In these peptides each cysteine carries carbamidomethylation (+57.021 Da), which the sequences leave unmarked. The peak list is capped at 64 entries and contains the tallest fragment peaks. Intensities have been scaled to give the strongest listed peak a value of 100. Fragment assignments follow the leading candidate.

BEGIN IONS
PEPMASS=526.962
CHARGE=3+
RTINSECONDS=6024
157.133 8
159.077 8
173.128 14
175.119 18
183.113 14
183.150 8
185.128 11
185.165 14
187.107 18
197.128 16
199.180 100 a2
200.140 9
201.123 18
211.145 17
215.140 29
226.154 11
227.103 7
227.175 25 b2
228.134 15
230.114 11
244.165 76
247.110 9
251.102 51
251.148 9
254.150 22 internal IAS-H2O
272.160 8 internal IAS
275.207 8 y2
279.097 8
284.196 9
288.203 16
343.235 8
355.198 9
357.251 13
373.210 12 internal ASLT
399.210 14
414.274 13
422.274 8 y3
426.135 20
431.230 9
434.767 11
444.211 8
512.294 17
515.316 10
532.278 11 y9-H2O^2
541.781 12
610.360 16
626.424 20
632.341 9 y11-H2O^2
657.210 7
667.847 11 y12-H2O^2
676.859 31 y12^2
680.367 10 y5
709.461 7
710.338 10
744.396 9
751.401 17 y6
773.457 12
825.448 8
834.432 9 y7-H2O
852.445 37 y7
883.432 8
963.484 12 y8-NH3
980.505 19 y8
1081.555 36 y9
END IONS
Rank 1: LIASLTQTAEEFKK - very strong
Intensity explained: 37%
Bond coverage: 8 of 13
Taxon: Aquifex aeolicus
Observed mass: 1577.864 Da

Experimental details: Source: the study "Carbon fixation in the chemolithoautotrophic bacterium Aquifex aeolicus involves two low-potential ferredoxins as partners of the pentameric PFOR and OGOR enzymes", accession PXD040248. Taxonomy: Aquifex aeolicus. Recorded for this sample: strain: VF5; material: cells; medium: SME mineral medium with thiosulfate under H2/CO2; time: late exponential phase; extract: total protein extract (5% SDS), S-Trap digestion. Peptides were produced with trypsin as the protease. Tandem mass spectra were obtained on Q Exactive by means of HCD fragmentation.